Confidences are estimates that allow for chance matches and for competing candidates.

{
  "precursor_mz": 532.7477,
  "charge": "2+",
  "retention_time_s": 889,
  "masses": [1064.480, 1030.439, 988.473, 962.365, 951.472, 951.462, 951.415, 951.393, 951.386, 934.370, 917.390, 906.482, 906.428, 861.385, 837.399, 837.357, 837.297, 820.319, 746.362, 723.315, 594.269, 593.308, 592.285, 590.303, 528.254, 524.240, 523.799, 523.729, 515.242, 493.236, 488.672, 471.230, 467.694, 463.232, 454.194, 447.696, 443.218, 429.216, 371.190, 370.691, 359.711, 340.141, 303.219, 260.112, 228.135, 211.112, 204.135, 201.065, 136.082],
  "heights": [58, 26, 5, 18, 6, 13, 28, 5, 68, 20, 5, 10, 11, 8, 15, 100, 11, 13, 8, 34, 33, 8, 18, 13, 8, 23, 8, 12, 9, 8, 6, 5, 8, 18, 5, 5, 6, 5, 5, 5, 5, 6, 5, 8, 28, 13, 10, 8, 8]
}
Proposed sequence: INNEMC(+57.02)VGK 0.99
PTMs: carbamidomethylation on C6 | Elemental formula: C42H73N13O15S2 | Intensity explained: 49% | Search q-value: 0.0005 | From protein: Uncharacterized protein (X801_02621, A0A1S8X4A9) | Observed mass: 1063.481 Da
Marked peaks: 204.135 = y2 | 211.112 = b2-NH3 | 228.135 = b2 | 454.194 = b4-NH3 | 463.232 = y4 | 467.694 = y8-NH3++ | 524.240 = precursor-NH3++ | 594.269 = y5 | 723.315 = y6 | 820.319 = y7-NH3 | 837.357 = y7 | 934.370 = y8-NH3 | 951.393 = y8 | 1064.480 = precursor

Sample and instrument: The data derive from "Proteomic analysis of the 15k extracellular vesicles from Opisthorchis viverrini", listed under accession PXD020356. Source species: Opisthorchis viverrini. Sample details: material: extracellular vesicles pelleting at 15,000 g (microvesicles); extract: EV cargo (luminal) proteins. The proteins were cleaved with trypsin. The data come from TripleTOF 6600.